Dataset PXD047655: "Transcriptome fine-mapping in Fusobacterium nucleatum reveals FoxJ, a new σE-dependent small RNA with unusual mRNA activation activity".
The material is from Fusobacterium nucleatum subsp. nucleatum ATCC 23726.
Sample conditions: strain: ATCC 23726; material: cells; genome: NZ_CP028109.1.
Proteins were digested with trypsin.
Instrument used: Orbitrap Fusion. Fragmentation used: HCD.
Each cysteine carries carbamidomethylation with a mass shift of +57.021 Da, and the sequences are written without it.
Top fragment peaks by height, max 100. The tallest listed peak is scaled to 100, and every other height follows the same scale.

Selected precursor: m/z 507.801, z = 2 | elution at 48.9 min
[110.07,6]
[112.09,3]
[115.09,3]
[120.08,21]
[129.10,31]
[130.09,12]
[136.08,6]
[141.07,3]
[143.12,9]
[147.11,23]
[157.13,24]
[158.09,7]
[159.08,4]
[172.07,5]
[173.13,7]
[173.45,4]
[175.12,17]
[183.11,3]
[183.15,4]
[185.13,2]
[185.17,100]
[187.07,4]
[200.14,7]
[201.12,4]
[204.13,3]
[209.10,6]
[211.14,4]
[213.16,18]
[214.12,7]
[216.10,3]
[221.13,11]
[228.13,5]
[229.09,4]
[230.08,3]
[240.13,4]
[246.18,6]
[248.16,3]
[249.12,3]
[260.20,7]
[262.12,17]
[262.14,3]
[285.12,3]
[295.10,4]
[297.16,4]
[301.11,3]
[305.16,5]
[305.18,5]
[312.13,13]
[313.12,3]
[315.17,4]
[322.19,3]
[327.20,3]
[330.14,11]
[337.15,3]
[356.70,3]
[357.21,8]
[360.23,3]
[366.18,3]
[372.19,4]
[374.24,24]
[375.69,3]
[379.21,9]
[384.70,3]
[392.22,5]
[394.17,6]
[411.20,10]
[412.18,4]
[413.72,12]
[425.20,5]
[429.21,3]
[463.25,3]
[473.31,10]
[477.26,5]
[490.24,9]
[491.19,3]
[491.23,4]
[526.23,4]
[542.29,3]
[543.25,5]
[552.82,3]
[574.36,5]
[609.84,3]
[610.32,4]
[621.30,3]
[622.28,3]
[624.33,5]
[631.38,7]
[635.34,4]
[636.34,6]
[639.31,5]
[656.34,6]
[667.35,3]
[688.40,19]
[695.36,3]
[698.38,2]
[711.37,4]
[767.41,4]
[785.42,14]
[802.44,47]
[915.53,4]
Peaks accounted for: 147.11 -> y(1) +K | 260.20 -> y(2) +I | 374.24 -> y(3) +N | 473.31 -> y(4) +V | 574.36 -> y(5) +T | 631.38 -> y(6) +G | 688.40 -> y(7) +G | 802.44 -> y(8) +N | 915.53 -> y(9) +I | 213.16 -> b(2) +VI | 327.20 -> b(3) +N | 542.29 -> b(6) +GGT | 129.10 -> y(1)-H2O | 130.09 -> y(1)-NH3 | 357.21 -> y(3)-NH3 | 785.42 -> y(8)-NH3 | 185.17 -> a(2) | 216.10 -> int(GGT) | 229.09 -> int(NGG) | 297.16 -> int(TVN-H2O) | 315.17 -> int(TVN) | 330.14 -> int(NGGT) | 372.19 -> int(GTVN)
Rank 1: VINGGTVNIK
P(correct): 95%
Not ruled out: none
Modified residues: none
Elemental formula: C44H79N13O14
Matched intensity: 46%
Neutral mass: 1013.587 Da